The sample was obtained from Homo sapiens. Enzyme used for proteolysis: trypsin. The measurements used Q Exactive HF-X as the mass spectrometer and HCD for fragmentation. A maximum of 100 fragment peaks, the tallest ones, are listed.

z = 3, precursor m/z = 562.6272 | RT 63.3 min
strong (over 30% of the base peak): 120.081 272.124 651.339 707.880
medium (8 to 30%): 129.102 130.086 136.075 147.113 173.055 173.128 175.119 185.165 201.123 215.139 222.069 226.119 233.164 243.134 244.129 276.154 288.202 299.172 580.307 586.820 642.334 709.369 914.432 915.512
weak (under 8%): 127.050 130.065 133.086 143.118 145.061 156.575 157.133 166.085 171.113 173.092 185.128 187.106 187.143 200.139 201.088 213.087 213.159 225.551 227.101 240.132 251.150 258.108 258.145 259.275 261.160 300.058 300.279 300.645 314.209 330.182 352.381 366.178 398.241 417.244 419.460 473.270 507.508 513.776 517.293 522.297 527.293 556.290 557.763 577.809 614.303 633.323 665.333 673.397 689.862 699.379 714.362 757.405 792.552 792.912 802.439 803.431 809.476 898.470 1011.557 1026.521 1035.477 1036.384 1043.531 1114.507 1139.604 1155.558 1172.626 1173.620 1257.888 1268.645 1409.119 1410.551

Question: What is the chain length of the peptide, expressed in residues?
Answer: Residue count: 14.

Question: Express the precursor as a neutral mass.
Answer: Using (m/z − 1.00728) × 3, the mass is 1684.860 Da.

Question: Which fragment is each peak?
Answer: 147.113 y1 +K | 276.154 y2 +E | 517.293 y4 +LQ | 673.397 y5 +R | 802.439 y6 +E | 522.297 y8++ +QI | 1172.626 y9 +E | 586.820 y9++ | 651.339 y10++ +E | 707.880 y11++ +L | 757.405 y12++ +V | 173.055 b2 +DG | 272.124 b3 +V | 129.102 y1-H2O | 130.086 y1-NH3 | 258.145 y2-H2O | 513.776 y8-NH3++ | 577.809 y9-H2O++ | 642.334 y10-H2O++ | 633.323 b11-NH3++ | 145.061 a2 | 244.129 a3 | 185.165 internal VL-CO | 213.159 internal VL | 215.139 internal LE-CO | 243.134 internal LE | 258.108 internal EQ | 527.293 internal QIER | 1173.620 y9 isotope

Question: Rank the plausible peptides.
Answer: DGVLEEQIERLQEK, probability 99%

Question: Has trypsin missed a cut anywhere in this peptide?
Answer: Uncut after R10; total 1.

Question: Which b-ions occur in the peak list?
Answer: b2 and b3.

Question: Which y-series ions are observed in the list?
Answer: y1, y2, y4, y5, y6, y8, y9, y10, y11 and y12.